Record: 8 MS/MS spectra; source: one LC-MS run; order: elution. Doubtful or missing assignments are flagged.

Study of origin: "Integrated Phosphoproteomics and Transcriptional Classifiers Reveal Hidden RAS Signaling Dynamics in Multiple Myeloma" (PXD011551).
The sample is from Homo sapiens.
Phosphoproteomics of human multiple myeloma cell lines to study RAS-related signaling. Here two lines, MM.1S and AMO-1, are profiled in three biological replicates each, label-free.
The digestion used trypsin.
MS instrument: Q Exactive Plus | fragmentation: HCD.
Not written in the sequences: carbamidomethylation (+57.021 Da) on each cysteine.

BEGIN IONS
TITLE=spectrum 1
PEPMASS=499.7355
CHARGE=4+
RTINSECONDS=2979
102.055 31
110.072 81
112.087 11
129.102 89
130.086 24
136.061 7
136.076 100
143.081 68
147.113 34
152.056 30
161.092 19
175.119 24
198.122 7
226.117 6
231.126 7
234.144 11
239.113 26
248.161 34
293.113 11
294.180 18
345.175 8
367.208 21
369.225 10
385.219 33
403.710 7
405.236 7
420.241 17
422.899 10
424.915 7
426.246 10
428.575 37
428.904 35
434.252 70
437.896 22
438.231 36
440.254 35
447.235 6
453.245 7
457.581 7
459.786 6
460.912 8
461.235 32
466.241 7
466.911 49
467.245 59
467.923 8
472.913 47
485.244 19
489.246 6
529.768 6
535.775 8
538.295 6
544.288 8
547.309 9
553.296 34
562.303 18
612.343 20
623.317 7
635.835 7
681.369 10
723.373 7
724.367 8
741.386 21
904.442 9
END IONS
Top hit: TS[+79.9663]SKHKEDVYENLHTK [weak]; alternatively TSS[+79.9663]KHKEDVYENLHTK [very weak]; alternatively T[+79.9663]SSKHKEDVYENLHTK [very weak]; alternatively TSSKHKEDVY[+79.9663]ENLHTK [very weak]
Same sequence; the site is what is uncertain.
Annotation for the first candidate:
102.055	immonium E
110.072	immonium H
129.102	y1-H2O
130.086	y1-NH3
136.076	immonium Y
147.113	y1
248.161	y2
367.208	y3-H2O
385.219	y3
466.241	internal NLHT
612.343	y5
723.373	y6-H2O
724.367	y6-NH3
741.386	y6
904.442	y7

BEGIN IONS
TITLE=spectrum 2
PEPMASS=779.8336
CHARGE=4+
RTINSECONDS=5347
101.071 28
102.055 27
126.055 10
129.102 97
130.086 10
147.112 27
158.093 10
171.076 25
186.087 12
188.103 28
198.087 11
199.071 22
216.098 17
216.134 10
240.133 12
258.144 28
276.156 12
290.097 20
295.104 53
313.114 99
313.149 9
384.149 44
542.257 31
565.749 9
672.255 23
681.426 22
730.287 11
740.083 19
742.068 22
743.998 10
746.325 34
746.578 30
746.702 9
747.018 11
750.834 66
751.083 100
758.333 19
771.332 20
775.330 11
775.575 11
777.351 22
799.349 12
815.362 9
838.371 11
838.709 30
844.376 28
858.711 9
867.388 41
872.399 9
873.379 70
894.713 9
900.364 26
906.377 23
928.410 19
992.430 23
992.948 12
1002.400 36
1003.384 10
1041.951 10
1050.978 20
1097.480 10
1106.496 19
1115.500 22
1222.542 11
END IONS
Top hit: QSNASSDVEVEEKETS[+79.9663]VSKEDTDHEEK [weak]; alternatively QSNASSDVEVEEKETSVS[+79.9663]KEDTDHEEK [very weak]; alternatively QSNASSDVEVEEKET[+79.9663]SVSKEDTDHEEK [very weak]
Same sequence; the site is what is uncertain.
Annotation for the first candidate:
101.071	a1
102.055	immonium E
129.102	y1-H2O
130.086	y1-NH3
147.112	y1
188.103	a2
198.087	b2-H2O
199.071	b2-NH3
216.098	b2
258.144	y2-H2O
276.156	y2
290.097	internal SSD
313.114	b3-NH3
384.149	b4-NH3
542.257	y4
565.749	y9++
672.255	b7-H2O
758.333	y6
771.332	b8-H2O
775.330	parent-H2O++++
775.575	parent-NH3++++
872.399	y15-H3PO4++
900.364	b9-H2O
1002.400	y8
1050.978	y18-H3PO4++
1115.500	y19-H3PO4++
1222.542	y21-H3PO4++

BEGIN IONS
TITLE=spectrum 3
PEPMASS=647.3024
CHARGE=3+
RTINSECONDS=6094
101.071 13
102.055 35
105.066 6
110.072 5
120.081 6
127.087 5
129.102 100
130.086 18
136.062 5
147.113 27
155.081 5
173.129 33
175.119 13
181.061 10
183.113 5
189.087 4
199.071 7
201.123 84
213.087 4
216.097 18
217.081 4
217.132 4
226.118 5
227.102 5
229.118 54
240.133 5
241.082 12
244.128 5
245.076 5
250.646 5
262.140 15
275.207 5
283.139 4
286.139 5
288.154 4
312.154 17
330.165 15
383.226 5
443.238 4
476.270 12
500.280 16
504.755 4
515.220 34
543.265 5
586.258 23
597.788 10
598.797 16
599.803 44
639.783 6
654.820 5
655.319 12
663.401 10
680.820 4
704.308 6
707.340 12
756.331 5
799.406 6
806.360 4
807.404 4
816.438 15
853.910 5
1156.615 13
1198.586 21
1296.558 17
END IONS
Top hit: VETVSQPSES[+79.9663]PKDTIDK [very strong]
Annotation:
101.071	immonium Q
102.055	immonium E
129.102	y1-H2O
130.086	y1-NH3
147.113	y1
189.087	internal SE-CO
199.071	internal SE-H2O
201.123	a2
216.097	internal SQ
217.081	internal SE
226.118	internal QP
229.118	b2
244.128	y2-H2O
262.140	y2
288.154	internal TVS
312.154	b3-H2O
330.165	b3
443.238	y8-H3PO4++
476.270	y4
599.803	y11-H3PO4++
639.783	y11-H2O++
704.308	y12-NH3++
707.340	y13-H3PO4++
756.331	y13++
807.404	y15-H3PO4++
816.438	y7
1198.586	y11-H3PO4
1296.558	y11

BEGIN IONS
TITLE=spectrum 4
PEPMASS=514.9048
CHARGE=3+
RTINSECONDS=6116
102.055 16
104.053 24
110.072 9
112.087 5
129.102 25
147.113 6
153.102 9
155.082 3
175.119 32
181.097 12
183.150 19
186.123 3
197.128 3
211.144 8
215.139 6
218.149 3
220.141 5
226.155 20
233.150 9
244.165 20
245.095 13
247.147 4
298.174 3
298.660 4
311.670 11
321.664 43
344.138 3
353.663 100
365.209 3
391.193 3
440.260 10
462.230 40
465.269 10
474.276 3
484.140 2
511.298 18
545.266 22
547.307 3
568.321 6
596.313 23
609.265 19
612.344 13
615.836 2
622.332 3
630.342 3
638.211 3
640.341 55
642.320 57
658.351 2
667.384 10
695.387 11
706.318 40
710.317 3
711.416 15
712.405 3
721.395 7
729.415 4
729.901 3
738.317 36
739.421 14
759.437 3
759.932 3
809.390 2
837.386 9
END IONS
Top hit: RLTS[+79.9663]AEVPM[+15.9949]ATDR [moderate]; alternatively RLT[+79.9663]SAEVPM[+15.9949]ATDR [very weak]
Same sequence; the site is what is uncertain.
Annotation for the first candidate:
102.055	immonium E
104.053	immonium M
112.087	immonium R-NH3
175.119	y1
186.123	b3++
197.128	internal VP
215.139	internal LT
245.095	internal PM[+15.9949]
321.664	y6-CH4SO++
353.663	y6++
391.193	y3
440.260	b4-H3PO4
462.230	y4
511.298	b5-H3PO4
545.266	y5-CH4SO
640.341	b6-H3PO4
642.320	y6-CH4SO
706.318	y6
738.317	b6
809.390	a7
837.386	b7

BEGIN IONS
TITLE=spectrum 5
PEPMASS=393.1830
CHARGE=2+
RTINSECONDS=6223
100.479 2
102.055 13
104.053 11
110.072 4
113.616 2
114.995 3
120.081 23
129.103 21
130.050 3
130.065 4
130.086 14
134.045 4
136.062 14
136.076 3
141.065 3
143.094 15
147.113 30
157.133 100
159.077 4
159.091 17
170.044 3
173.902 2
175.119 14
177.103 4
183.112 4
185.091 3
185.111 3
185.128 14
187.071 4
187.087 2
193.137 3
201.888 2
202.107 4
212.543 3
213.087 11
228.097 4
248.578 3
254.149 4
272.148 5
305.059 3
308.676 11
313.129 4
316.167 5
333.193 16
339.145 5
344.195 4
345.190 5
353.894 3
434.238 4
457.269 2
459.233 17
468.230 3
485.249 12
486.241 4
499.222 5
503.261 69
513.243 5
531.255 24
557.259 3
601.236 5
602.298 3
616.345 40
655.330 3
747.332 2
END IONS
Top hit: ALS[+79.9663]TASR [strong]
Annotation:
141.065	internal AS-H2O
157.133	a2
159.077	internal AS
175.119	y1
185.128	b2
254.149	b3-H3PO4
308.676	y6-H3PO4++
316.167	y3-NH3
333.193	y3
344.195	parent-H3PO4++
434.238	y4
503.261	y5-H3PO4
601.236	y5
616.345	y6-H3PO4

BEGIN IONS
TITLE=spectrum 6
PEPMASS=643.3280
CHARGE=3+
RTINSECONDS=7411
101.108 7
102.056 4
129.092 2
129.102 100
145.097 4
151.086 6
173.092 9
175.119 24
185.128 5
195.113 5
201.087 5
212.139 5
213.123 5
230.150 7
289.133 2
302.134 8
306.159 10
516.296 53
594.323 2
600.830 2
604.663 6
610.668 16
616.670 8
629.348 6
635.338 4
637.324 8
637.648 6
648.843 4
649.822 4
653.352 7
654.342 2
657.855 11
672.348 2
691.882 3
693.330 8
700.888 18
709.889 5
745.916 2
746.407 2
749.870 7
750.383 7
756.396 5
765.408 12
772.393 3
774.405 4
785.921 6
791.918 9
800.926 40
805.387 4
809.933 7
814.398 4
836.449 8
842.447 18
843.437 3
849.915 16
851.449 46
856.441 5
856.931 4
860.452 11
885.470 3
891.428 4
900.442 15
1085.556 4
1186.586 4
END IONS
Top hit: KTAEISSTALRSS[+79.9663]PIMR [moderate]; alternatively KTAEISSTALRS[+79.9663]SPIMR [very weak]
Same sequence; the site is what is uncertain.
Annotation for the first candidate:
101.108	a1
102.056	immonium E
145.097	internal TA-CO
173.092	internal TA
175.119	y1
185.128	internal AL
201.087	internal AE
212.139	b2-H2O
213.123	b2-NH3
230.150	b2
289.133	y2-NH3
302.134	internal TAE
306.159	y2
516.296	y4
600.830	y11-H3PO4++
610.668	parent-H3PO4+++
637.324	parent-H2O+++
637.648	parent-NH3+++
649.822	y11++
657.855	b13-H3PO4++
672.348	y6-H3PO4
693.330	y12++
700.888	y13-H3PO4++
749.870	y13++
765.408	y14-H3PO4++
800.926	y15-H3PO4++
805.387	y14-H2O++
814.398	y14++
849.915	y15++
851.449	y16-H3PO4++
891.428	y16-H2O++
900.442	y16++

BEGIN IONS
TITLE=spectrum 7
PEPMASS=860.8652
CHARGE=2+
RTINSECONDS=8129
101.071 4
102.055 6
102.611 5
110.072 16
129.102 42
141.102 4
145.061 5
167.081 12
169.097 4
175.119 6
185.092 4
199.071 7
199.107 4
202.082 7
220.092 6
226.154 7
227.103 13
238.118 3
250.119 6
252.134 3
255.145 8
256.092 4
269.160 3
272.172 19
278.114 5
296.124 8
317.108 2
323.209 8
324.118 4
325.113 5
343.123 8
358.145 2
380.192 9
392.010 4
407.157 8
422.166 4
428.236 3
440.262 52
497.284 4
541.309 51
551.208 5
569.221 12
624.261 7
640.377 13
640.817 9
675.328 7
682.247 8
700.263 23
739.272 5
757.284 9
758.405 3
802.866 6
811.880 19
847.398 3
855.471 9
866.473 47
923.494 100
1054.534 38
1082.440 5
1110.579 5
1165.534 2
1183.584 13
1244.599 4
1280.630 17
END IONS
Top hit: GSES[+79.9663]PEMGPEVTPAPR [very strong]
Annotation:
102.055	immonium E
141.102	internal PA-CO
145.061	b2
169.097	internal PA
175.119	y1
199.107	internal TP
227.103	internal PE
255.145	y2-NH3
256.092	b3-H2O
272.172	y2
343.123	b4-H3PO4
358.145	internal PEM
440.262	y4
541.309	y5
569.221	b6-H3PO4
640.377	y6
640.817	y12++
675.328	y13-H3PO4++
700.263	b7-H3PO4
757.284	b8-H3PO4
811.880	parent-H3PO4++
866.473	y8
923.494	y9
1054.534	y10
1082.440	b11-H3PO4
1183.584	y11
1280.630	y12

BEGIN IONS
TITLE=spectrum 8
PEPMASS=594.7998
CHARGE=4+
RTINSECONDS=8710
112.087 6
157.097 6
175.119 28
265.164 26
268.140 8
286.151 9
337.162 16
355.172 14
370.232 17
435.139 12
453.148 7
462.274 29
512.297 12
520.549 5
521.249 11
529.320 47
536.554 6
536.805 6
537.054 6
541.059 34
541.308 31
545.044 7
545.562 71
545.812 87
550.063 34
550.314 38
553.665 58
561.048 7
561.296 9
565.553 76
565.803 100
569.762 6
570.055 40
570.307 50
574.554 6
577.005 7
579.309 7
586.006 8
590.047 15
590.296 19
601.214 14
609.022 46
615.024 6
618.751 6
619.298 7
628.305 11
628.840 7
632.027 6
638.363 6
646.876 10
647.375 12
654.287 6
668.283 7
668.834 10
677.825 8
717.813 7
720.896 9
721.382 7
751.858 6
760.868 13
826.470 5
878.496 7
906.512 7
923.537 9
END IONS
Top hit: unknown